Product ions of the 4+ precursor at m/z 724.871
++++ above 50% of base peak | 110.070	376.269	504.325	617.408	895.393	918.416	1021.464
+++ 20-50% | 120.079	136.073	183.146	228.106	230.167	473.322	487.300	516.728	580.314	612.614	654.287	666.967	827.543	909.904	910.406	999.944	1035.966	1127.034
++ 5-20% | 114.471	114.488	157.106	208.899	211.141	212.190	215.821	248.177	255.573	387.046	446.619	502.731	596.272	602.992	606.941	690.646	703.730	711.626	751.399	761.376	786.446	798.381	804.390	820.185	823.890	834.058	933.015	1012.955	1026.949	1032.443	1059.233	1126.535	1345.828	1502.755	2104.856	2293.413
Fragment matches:
* 376.269 = y1 +K(tmt)
* 504.325 = y2 +Q
* 617.408 = y3 +L
* 827.543 = y5 +PI
* 933.015 = y14++
* 596.272 = b4
* 895.393 = b7 +QGN
* 1032.443 = b8 +H
* 516.728 = b8++
* 654.287 = b10++ +FQ
* 918.416 = b15++
* 612.614 = b15+++
* 999.944 = b16++ +Y
* 666.967 = b16+++
* 690.646 = b17+++ +A
* 798.381 = b20+++ +PIL
* 487.300 = y2-NH3
* 786.446 = y12-H2O++
* 909.904 = b15-NH3++
* 1026.949 = b17-NH3++
* 183.146 = internal-PI-CO
* 211.141 = internal-PI
* 110.070 = imm(H)
* 120.079 = imm(F)
* 136.073 = imm(Y)
* 230.167 = whole tag
* 910.406 = b15-NH3++ isotope
Suggested sequence: RYEFQGNHFQVTRGDYAPILQK(tmt) (45%) / RYEFQGNHFQVTRGDYAPIIQK(tmt) (45%)
I/L variants: identical fragment masses.

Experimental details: Derived from Mus musculus. The study tests whether sitagliptin, an antidiabetic drug, reduces L-dopa-induced dyskinesia in a mouse model of Parkinson's disease made by unilateral 6-OHDA lesion. Lesioned mice received L-dopa with vehicle or with sitagliptin for 11 days, and striatal proteomes were compared by TMT 11-plex labelling with high-pH fractionation. Sample conditions: run type: fraction series; material: striatum; mixed conditions: vehicle + L-dopa and sitagliptin + L-dopa; fraction: fraction 05. Digested with trypsin. Acquisition details: instrument Orbitrap Exploris 240, fragmentation HCD.